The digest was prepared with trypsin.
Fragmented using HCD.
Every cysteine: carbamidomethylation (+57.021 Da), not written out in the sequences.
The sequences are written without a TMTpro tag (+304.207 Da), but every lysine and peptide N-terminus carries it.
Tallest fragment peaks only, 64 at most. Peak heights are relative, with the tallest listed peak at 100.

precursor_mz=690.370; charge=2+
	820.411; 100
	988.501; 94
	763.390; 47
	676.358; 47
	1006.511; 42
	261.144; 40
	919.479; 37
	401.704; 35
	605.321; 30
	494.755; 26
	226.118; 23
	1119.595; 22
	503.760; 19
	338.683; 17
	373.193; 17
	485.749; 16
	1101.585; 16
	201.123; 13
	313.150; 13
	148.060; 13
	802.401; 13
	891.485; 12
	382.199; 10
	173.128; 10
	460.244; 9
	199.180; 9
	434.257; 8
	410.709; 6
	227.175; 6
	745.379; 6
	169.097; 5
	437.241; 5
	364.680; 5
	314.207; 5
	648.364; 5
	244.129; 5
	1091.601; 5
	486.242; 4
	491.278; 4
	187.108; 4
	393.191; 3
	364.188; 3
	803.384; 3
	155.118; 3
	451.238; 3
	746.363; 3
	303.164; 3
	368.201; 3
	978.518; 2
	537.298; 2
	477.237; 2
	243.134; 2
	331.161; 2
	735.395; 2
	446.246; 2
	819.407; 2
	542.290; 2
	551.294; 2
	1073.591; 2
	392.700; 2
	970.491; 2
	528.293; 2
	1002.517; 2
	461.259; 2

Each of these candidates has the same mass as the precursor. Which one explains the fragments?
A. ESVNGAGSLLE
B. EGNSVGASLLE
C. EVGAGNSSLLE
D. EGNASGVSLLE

Answer: D
Looking at matched b and y ions, we get 7 for A, 9 for B, 7 for C and 12 for D.

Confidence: high, 99%
Assigned peaks:
148.060 → y1+
261.144 → y2+
461.259 → y4+
434.257 → b1+
491.278 → b2+
605.321 → b3+
676.358 → b4+
763.390 → b5+
820.411 → b6+
919.479 → b7+
1006.511 → b8+
1119.595 → b9+
243.134 → y2-H2O+
745.379 → b5-H2O+
746.363 → b5-NH3+
802.401 → b6-H2O+
803.384 → b6-NH3+
988.501 → b8-H2O+
1101.585 → b9-H2O+
648.364 → a4+
735.395 → a5+
891.485 → a7+
978.518 → a8+
1091.601 → a9+
169.097 → int. VS-H2O
173.128 → int. SL-CO
187.108 → int. VS
199.180 → int. LL-CO
201.123 → int. SL
226.118 → int. SGV-H2O
227.175 → int. LL
244.129 → int. SGV
314.207 → int. SLL
331.161 → int. SGVS